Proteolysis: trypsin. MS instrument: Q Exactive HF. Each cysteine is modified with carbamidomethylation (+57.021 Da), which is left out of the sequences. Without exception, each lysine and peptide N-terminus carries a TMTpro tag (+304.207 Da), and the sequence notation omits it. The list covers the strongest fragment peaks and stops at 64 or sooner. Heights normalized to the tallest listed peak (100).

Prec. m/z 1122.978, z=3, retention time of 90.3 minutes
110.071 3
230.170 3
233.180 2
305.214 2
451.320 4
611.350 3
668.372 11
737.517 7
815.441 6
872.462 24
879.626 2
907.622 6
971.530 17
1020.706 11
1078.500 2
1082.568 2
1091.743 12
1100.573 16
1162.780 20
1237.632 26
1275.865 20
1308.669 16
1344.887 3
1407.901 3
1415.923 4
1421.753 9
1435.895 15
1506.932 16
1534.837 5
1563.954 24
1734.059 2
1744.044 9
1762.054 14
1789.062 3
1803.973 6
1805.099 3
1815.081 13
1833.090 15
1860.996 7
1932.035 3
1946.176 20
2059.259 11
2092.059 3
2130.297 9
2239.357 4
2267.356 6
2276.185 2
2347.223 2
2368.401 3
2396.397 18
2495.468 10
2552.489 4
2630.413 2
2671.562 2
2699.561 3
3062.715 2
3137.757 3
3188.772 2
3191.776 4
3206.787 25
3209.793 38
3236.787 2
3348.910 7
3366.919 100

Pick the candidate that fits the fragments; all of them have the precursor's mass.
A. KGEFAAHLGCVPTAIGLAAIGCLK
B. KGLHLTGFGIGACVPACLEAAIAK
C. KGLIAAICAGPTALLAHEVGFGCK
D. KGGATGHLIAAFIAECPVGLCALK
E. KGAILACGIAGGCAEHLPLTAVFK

C = KGLIAAICAGPTALLAHEVGFGCK.

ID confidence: 99%
Fragment annotation:
prec: 3366.919
y8: 1237.632
y5: 872.462
b10: 1563.954
b6: 1162.780
b14: 1946.176
b7: 1275.865
b18: 2396.397
y6: 971.530
b9: 1506.932
y7: 1100.573
y9: 1308.669
b13: 1833.090
b8: 1435.895
b12: 1762.054
b13-H2O: 1815.081
b5: 1091.743
b15: 2059.259
b4: 1020.706
y3: 668.372
b19: 2495.468
b16: 2130.297
y10: 1421.753
b12-H2O: 1744.044
b1: 737.517
y15: 1860.996
b17: 2267.356
b3: 907.622
y4: 815.441
y14: 1803.973
y11: 1534.837
b20: 2552.489
y1: 451.320
a17: 2239.357
a18: 2368.401
y17: 2092.059
b21: 2699.561
y2: 611.350
a8: 1407.901
a13: 1805.099
y16: 1932.035
immonium H: 110.071
whole tag: 305.214
y23: 2630.413
y7-H2O: 1082.568
a21: 2671.562
a12: 1734.059
a3: 879.626
y20: 2347.223
y19: 2276.185